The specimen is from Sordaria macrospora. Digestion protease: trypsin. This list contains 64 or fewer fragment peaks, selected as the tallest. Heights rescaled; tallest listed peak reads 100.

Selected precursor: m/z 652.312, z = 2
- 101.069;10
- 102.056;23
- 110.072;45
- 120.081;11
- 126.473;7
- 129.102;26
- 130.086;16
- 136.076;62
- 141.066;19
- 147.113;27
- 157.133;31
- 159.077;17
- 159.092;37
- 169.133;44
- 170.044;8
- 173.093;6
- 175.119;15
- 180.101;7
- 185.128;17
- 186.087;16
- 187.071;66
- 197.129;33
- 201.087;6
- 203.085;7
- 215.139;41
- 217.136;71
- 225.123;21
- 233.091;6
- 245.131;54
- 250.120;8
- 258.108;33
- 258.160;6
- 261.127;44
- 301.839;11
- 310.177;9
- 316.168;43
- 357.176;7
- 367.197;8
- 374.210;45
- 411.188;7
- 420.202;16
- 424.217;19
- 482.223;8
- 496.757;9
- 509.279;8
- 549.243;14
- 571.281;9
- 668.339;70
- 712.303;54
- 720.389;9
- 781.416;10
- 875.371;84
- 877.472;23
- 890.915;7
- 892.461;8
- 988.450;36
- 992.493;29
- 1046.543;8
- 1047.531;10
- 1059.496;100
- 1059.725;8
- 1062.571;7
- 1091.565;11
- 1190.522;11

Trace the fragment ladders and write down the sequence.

Precursor: m/z 652.312; charge: 2+; neutral mass: 1302.609 Da.

The y series is read from the C-terminus and starts from water plus a proton (19.018):
y1 175.119: +156.101 = R
y3 420.202: +245.083 = perhaps M + N (order unknown)
y4 549.243: +129.041 = E
y5 712.303: +163.060 = Y
y6 875.371: +163.068 = Y
y7 988.450: +113.079 = L/I
y8 1059.496: +71.046 = A
y9 1190.522: +131.026 = M
Going from the last y ion to the whole peptide (MH+): 113.09 = L/I

Series: b; read from: N-terminus; start: a proton (1.007):
b2 245.131: +244.124 = perhaps F + P, or L/I + M (order unknown)
b3 316.168: +71.037 = A

These steps get as far as LMALYYE<245.083>R, leaving the gaps open. L = Leu or Ile.

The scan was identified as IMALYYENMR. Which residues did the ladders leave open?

245.083 = NM (calculated 245.083)
Total: 1302.610 Da calculated, 1302.609 Da from the precursor.

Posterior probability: 0.99
Fragment ions: 175.119 = y1+, 420.202 = y3+, 549.243 = y4+, 712.303 = y5+, 875.371 = y6+, 988.450 = y7+, 1059.496 = y8+, 1190.522 = y9+, 245.131 = b2+, 316.168 = b3+, 217.136 = a2+, 102.056 = immonium E, 136.076 = immonium Y